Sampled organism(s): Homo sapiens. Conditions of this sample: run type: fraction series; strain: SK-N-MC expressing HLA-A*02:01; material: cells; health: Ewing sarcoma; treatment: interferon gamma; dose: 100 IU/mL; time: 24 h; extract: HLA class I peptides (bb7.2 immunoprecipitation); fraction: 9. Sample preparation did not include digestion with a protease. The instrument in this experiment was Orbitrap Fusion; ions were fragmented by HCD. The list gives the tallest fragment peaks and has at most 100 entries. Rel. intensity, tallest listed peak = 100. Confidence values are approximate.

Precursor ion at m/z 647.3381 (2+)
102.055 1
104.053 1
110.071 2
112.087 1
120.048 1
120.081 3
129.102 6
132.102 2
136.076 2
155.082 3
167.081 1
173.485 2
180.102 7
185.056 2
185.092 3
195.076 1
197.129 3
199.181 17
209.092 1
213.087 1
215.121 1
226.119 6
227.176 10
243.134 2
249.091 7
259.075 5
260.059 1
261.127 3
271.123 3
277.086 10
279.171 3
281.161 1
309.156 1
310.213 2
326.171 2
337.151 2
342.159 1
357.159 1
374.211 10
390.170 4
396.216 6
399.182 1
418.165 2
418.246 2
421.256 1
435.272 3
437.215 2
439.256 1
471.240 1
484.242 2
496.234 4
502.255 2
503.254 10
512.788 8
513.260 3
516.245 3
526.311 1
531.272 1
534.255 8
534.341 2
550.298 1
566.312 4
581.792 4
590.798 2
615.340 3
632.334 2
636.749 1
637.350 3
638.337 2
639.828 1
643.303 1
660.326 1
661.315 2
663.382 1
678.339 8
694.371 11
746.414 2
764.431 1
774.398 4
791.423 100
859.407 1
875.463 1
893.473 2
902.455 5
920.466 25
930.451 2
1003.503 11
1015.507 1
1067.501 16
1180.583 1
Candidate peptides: {"LLM[+15.9949]EPGAMRFL": "99%"}
Calculated monoisotopic mass: 1292.6621 Da | Error: -0.4 ppm | Backbone bonds with an ion: 10 of 10 | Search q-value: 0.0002 | Taxon: Homo sapiens | Observed mass: 1292.662 Da | Order not shown by the fragments: none
Fragment assignments: 102.055 Imm-E, 104.053 Imm-M, 112.087 Imm-R-NH3, 120.081 Imm-F, 132.102 y_1, 155.082 int. PG, 199.181 a_2, 226.119 int. PGA, 227.176 b_2, 249.091 int. M[+15.9949]E-CO, 259.075 int. M[+15.9949]E-H2O, 261.127 int. LM[+15.9949], 277.086 int. M[+15.9949]E, 279.171 y_2, 310.213 b_3-CH4SO, 357.159 int. PGAM, 374.211 b_3, 390.170 int. LM[+15.9949]E, 396.216 y_7++, 418.246 y_3-NH3, 435.272 y_3, 439.256 b_4-CH4SO, 502.255 y_9-CH4SO++, 503.254 b_4, 513.260 int. PGAMR, 534.255 y_9++, 566.312 y_4, 581.792 b_10++, 590.798 y_10++, 615.340 precursor-CH4SO++, 637.350 y_5, 638.337 precursor-H2O++, 660.326 int. PGAMRF, 694.371 y_6, 774.398 y_7-NH3, 791.423 y_7, 859.407 b_8, 902.455 y_8-H2O, 920.466 y_8, 1003.503 y_9-CH4SO, 1015.507 b_9, 1067.501 y_9, 1180.583 y_10